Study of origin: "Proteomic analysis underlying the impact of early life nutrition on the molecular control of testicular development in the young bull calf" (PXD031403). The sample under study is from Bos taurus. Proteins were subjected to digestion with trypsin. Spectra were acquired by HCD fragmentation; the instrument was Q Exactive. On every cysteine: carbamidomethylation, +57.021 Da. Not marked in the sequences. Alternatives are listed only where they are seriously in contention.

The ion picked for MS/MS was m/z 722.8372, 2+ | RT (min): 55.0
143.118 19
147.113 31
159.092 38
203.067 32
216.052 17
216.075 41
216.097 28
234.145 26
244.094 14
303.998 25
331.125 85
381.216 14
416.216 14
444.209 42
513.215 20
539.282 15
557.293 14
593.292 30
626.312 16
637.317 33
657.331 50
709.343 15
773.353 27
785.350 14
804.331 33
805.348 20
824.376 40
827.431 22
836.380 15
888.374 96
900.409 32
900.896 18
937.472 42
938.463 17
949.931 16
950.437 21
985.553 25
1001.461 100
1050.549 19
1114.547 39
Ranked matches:
1. SDQLLDM[+15.9949]SSAFSK	almost certain
Formula: C60H97N15O24S | Calculated mass: 1443.6552 Da | Explained intensity: 54% | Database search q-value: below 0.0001 | Protein match: Vesicle-associated membrane protein 5 (VAMP5, Q2KHY2) | Protein's organism: Bos taurus | Observed mass: 1443.660 Da | Residues whose order the peaks leave open: S1-D2, S9-A10
Matched peaks: 147.113 y1; 203.067 b2; 216.097 internal-DQ-CO; 234.145 y2; 244.094 internal-DQ; 331.125 b3; 381.216 y3; 416.216 a4; 444.209 b4; 539.282 y5; 557.293 b5; 626.312 y6; 773.353 y7; 824.376 y8-CH4SO; 888.374 y8; 1001.461 y9; 1050.549 y10-CH4SO; 1114.547 y10